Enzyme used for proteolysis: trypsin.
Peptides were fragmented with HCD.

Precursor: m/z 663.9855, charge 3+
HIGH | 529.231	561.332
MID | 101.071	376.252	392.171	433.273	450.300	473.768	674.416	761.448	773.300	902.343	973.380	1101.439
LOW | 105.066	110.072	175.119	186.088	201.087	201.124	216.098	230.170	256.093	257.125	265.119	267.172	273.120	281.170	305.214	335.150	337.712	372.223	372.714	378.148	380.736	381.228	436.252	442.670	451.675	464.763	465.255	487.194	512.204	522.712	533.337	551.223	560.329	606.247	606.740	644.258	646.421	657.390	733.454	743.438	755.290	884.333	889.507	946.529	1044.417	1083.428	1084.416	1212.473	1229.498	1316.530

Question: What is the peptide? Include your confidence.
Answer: [+304.2071]-AGQLSQGAAEEDHGC[+57.0215]R
Estimated confidence: 99%

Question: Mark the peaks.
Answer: {"b3": 561.332, "y4": 529.231, "y10": 1101.439, "b4": 674.416, "y8": 973.380, "y7": 902.343, "b2": 433.273, "b1": 376.252, "b5": 761.448, "y6": 773.300, "y3": 392.171, "imm Q": 101.071, "y5": 644.258, "b5-18": 743.438, "a3": 533.337, "y9": 1044.417, "y11-17": 1212.473, "y12": 1316.530, "imm H": 110.072, "a4": 646.421, "y1": 175.119, "SQ internal": 216.098, "GQ internal": 186.088, "y11": 1229.498, "SQG internal": 273.120, "y8^2": 487.194, "y4^2": 265.119, "y7-18": 884.333, "y7-18^2": 442.670, "AE internal": 201.087, "y11-17^2": 606.740, "y4-17": 512.204, "b7": 946.529, "y10^2": 551.223, "tag ion": 305.214, "a5": 733.454, "y10-17": 1084.416, "y2": 335.150, "b6": 889.507, "y6-18": 755.290, "y9^2": 522.712, "y7^2": 451.675, "y10-18": 1083.428, "b4-17": 657.390, "y11-18^2": 606.247, "QGA internal": 257.125, "y6-18^2": 378.148, "LS internal": 201.124}